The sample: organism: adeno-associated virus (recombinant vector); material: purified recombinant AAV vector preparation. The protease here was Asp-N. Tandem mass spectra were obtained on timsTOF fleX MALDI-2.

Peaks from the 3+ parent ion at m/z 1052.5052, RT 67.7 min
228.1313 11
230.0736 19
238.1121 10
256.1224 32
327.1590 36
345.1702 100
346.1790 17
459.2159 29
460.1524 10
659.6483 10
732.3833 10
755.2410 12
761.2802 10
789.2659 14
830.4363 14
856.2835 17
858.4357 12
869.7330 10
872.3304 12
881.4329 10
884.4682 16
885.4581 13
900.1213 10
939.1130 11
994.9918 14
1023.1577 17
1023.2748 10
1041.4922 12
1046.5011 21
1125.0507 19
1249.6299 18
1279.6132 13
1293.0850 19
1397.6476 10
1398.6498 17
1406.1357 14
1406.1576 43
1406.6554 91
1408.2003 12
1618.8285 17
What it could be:
* DNNNSNFTWTGASKYNLNGRESIINPGTA - 60%
* something else - 40%
Fragment annotation:
228.1313 11 unassigned
230.0736 19 b2
238.1121 10 unassigned
256.1224 32 unassigned
327.1590 36 y4-H2O
345.1702 100 y4
346.1790 17 unassigned
459.2159 29 y5
460.1524 10 unassigned
659.6483 10 unassigned
732.3833 10 unassigned
755.2410 12 unassigned
761.2802 10 unassigned
789.2659 14 b7-NH3
830.4363 14 unassigned
856.2835 17 unassigned
858.4357 12 unassigned
869.7330 10 unassigned
872.3304 12 unassigned
881.4329 10 unassigned
884.4682 16 unassigned
885.4581 13 unassigned
900.1213 10 unassigned
939.1130 11 unassigned
994.9918 14 unassigned
1023.1577 17 unassigned
1023.2748 10 unassigned
1041.4922 12 unassigned
1046.5011 21 prec-H2O^3
1125.0507 19 y21^2
1249.6299 18 unassigned
1279.6132 13 unassigned
1293.0850 19 unassigned
1397.6476 10 b25-NH3^2
1398.6498 17 unassigned
1406.1357 14 unassigned
1406.1576 43 b25^2
1406.6554 91 y26^2
1408.2003 12 unassigned
1618.8285 17 y15